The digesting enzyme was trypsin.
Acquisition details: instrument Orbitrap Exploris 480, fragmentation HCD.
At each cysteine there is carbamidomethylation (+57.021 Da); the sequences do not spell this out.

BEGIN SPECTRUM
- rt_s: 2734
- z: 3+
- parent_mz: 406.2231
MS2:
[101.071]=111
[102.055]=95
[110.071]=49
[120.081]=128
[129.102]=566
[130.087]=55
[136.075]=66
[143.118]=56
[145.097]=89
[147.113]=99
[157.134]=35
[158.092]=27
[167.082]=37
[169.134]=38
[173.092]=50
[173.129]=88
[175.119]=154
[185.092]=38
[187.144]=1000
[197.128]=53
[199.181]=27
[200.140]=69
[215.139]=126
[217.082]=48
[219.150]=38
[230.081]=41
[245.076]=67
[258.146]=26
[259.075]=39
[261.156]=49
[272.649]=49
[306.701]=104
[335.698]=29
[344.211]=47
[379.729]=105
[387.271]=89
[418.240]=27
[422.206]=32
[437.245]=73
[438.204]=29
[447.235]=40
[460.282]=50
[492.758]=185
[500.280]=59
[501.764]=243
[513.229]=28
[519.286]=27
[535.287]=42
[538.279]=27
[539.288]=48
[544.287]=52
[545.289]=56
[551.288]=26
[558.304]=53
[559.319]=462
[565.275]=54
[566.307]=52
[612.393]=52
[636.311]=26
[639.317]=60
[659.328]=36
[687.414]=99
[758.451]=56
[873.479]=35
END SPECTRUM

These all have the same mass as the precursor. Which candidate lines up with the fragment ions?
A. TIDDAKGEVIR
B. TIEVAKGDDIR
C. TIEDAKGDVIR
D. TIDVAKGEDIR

C, which is TIEDAKGDVIR. Compare the matched b and y ions: 5 for A, 6 for B, 12 for C and 5 for D.

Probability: 99%
Fragment ions: [(187.14, "a2"), (559.32, "y5"), (501.76, "y9++"), (492.76, "y9-H2O++"), (175.12, "y1"), (215.14, "b2"), (379.73, "y7++"), (687.41, "y6"), (102.06, "imm. E"), (387.27, "y3"), (437.25, "y8++"), (200.14, "int AK"), (245.08, "int ED"), (758.45, "y7"), (197.13, "b2-H2O"), (558.30, "y10++"), (217.08, "int ED-CO"), (344.21, "y6++"), (873.48, "y8"), (335.70, "y6-NH3++"), (158.09, "y1-NH3")]